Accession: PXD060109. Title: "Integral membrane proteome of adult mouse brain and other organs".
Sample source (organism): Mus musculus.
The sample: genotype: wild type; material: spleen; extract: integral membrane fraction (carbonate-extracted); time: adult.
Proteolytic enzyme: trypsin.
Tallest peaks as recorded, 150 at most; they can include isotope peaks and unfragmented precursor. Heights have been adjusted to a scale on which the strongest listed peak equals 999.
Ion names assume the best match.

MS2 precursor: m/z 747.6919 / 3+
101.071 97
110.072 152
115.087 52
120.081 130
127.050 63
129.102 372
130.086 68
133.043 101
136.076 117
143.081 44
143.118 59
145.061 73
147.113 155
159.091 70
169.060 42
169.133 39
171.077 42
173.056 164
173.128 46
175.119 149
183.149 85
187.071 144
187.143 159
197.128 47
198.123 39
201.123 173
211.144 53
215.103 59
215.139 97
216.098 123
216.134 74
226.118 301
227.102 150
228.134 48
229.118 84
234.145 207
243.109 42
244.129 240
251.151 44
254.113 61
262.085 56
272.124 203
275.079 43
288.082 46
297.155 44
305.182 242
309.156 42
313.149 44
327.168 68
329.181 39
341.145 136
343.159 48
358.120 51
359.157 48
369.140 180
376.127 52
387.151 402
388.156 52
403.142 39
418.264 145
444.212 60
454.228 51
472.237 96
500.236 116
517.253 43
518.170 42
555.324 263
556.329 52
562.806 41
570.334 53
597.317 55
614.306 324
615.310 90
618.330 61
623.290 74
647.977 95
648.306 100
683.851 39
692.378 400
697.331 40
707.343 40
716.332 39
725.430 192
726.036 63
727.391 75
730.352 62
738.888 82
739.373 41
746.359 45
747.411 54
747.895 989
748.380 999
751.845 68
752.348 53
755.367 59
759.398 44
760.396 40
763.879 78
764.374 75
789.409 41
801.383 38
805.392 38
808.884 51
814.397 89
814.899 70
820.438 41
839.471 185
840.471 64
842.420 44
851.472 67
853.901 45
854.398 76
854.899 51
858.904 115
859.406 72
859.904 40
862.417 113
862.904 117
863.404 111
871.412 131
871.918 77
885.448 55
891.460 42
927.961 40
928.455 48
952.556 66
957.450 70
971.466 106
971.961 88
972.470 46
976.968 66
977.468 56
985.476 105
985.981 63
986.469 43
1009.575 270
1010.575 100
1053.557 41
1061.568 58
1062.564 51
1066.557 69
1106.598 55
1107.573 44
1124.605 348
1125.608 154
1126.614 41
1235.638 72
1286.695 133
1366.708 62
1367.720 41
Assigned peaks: 175.119: y1 +R | 517.253: y4 +PNM | 614.306: y5 +P | 727.391: y6 +L | 842.420: y7 +D | 957.450: y8 +D | 623.290: y10++ +C[+57.0215]K | 716.332: y12++ +AD | 751.845: y13++ +A | 858.904: y15++ +TI | 971.466: y17++ +PQ | 647.977: y17+++ | 187.071: b2 +EG | 814.397: b15++ | 862.904: b16++ +P | 500.236: y4-NH3 | 169.060: b2-H2O | 805.392: b15-H2O++ | 853.901: b16-H2O++ | 854.398: b16-NH3++ | 101.071: imm(Q) | 133.043: imm(C(cam)) | 615.310: y5 M+1 | 648.306: y17+++ M+1 | 752.348: y13++ M+1 | 814.899: b15++ M+1 | 854.899: b16-NH3++ M+1 | 859.406: y15++ M+1 | 859.904: y15++ M+2 | 863.404: b16++ M+1 | 971.961: y17++ M+1 | 972.470: y17++ M+2
ID: EGLPQTIAADC[+57.0215]KDDLPPNMR
Probability correct: 99%
PTMs: carbamidomethylation on C11
Calculated monoisotopic mass: 2240.0566 Da
Share of listed intensity explained: 18%
Bond coverage: 12 of 19
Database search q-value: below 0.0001
Protein: Polyunsaturated fatty acid lipoxygenase ALOX12 (Alox12, P39655)
Position in protein: 146-165
Organism: Mus musculus
Measured neutral mass: 2240.054 Da